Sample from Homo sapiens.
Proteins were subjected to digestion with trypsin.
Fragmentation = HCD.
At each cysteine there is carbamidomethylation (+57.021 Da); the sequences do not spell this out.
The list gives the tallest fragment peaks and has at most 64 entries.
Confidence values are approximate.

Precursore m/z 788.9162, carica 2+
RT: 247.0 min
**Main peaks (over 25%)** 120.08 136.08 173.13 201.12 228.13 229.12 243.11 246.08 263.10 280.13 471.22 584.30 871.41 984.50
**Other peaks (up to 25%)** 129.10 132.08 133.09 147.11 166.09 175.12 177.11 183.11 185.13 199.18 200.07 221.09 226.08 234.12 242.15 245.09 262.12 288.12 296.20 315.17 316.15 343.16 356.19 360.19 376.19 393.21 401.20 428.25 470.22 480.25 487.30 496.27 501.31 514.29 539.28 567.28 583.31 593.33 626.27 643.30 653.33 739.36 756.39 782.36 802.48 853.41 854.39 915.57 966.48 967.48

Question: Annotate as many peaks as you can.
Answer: {"y1 +F": 166.09, "y2 +N": 280.13, "y3 +L": 393.21, "y5 +LS": 593.33, "b2 +DI": 229.12, "b3 +N": 343.16, "b4 +Q": 471.22, "b5 +L": 584.30, "b8 +SEA": 871.41, "b9 +L": 984.50, "y2-18": 262.12, "y2-17": 263.10, "y3-17": 376.19, "b5-17": 567.28, "b6-18": 653.33, "b8-18": 853.41, "b8-17": 854.39, "b9-18": 966.48, "b9-17": 967.48, "a2": 201.12, "a3": 315.17, "int. AL": 185.13, "int. IN": 228.13, "int. QL": 242.15, "int. NQ": 243.11, "int. SEA": 288.12, "int. INQ": 356.19, "int. LSEA": 401.20, "int. LSLN": 428.25, "imm(F)": 120.08}

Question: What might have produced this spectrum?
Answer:
1. DINQLSEALLSLNF	99%

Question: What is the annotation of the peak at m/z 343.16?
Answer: What appears at m/z 343.16 is b3, namely the first 3 residues (DIN), charge 1+.

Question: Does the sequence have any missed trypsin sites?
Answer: None present.